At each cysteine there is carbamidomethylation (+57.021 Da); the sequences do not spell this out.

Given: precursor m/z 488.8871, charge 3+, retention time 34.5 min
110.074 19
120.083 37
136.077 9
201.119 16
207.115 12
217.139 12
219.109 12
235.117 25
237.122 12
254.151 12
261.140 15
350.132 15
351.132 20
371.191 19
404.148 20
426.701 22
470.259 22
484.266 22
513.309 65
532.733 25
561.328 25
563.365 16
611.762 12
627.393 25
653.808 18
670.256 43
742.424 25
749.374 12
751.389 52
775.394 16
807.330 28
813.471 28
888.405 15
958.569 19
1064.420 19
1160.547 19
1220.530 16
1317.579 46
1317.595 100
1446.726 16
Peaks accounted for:
y5 670.26
y6 807.33
y6++ 404.15
y8 1064.42
y8++ 532.73
y10 1220.53
y11 1317.58
b8++ 426.70
a2 217.14
internal-PGV 254.15
imm(H) 110.07
imm(F) 120.08
imm(Y) 136.08
Top candidate: FPGVWAHGDYCR (almost certain, 99%)
Elemental formula: C67H89N19O17S; Precursor error: -0.7 ppm; Matched intensity: 32%; Bonds covered: 6 of 11; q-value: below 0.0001; Neutral mass: 1463.639 Da

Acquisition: The protease used was trypsin.